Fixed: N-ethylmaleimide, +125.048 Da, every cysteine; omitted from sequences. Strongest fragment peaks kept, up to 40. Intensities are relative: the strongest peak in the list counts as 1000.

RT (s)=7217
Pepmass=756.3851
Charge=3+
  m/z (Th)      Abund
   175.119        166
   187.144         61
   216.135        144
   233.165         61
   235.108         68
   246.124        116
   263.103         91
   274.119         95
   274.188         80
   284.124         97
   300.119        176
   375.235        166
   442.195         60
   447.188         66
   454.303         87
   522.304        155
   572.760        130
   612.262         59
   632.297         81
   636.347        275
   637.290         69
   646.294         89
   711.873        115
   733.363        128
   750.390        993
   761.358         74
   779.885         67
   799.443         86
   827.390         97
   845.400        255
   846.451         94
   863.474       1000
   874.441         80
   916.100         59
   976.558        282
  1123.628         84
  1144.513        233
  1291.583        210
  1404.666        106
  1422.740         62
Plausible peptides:
- SKPADSASTPSDFLLNNFTVR [99%]
Formula: C99H155N27O34; Calculated monoisotopic mass: 2266.1230 Da; Backbone bonds with an ion: 11 of 20; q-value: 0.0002; Measured neutral mass: 2266.133 Da
Fragment annotation: 863.474 -> y7, 750.390 -> y6, 976.558 -> y8, 636.347 -> y5, 845.400 -> b9, 1144.513 -> b12, 1291.583 -> b13, 300.119 -> int PSD, 175.119 -> y1, 375.235 -> y3, 522.304 -> y4, 216.135 -> b2, 572.760 -> b12++, 733.363 -> y6-NH3, 711.873 -> y12++, 1404.666 -> b14, 284.124 -> int PAD, 827.390 -> b9-H2O, 846.451 -> y7-NH3, 263.103 -> int DF, 646.294 -> b13++, 1123.628 -> y9, 274.188 -> y2, 637.290 -> b13-H2O++, 235.108 -> int DF-CO, 447.188 -> int PSDF, 1422.740 -> y12, 442.195 -> int PADSA

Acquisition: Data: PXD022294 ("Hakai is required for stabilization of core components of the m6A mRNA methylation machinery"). Biological source: Drosophila melanogaster. Recorded for this sample: strain: S2R+; material: cells; silac mix: Hakai knockdown (heavy) vs lacZ control knockdown (light), forward. Proteolysis was carried out with trypsin. MS instrument: Q Exactive Plus | fragmentation: HCD.